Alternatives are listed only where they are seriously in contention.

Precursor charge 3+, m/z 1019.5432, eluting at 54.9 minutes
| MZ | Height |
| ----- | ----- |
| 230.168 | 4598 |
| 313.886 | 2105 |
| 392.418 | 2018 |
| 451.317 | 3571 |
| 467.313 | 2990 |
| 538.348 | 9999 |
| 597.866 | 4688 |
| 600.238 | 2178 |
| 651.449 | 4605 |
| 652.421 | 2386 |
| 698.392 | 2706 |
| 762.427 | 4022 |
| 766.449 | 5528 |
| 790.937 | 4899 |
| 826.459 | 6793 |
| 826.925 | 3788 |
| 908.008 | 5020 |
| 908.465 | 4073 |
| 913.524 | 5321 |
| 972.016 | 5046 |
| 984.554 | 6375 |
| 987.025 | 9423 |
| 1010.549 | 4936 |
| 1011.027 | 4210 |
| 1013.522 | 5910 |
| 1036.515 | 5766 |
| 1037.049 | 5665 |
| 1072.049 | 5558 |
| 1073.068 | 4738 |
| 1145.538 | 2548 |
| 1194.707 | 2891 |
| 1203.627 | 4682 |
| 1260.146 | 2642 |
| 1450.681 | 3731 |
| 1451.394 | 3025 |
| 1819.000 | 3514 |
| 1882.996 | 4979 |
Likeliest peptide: [TMTpro]-K[TMTpro]QTIDNSQGAYQEAFDISK[TMTpro] as its M+1 isotope (prob. 85%)
Formula: C116[13C]21H218N28[15N]6O43 | Monoisotopic mass: 3054.6444 Da | Backbone bonds with an ion: 12 of 18 | Order not shown by the fragments: K1-D5, N6-S7, D16-I17
Assignments: y(1) at 451.317 | y(2) at 538.348 | b(5)++ at 597.866 | b(7)++ at 698.392 | b(8)++ at 762.427 | y(4) at 766.449 | b(9)++ at 790.937 | b(10)++ at 826.459 | b(11)++ at 908.008 | y(5) at 913.524 | b(12)++ at 972.016 | y(6) at 984.554 | prec-NH3+++ at 1013.522 | y(16)-H2O++ at 1036.515 | b(14)++ at 1072.049 | b(5) at 1194.707

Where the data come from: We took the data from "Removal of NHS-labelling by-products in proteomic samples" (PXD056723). The study covers Homo sapiens and Bos taurus. Sample conditions: strain: Expi293; material: cell line tryptic peptides; treatment: Tris quench. Enzyme: trypsin. Instrument: Orbitrap Ascend; fragmentation: HCD.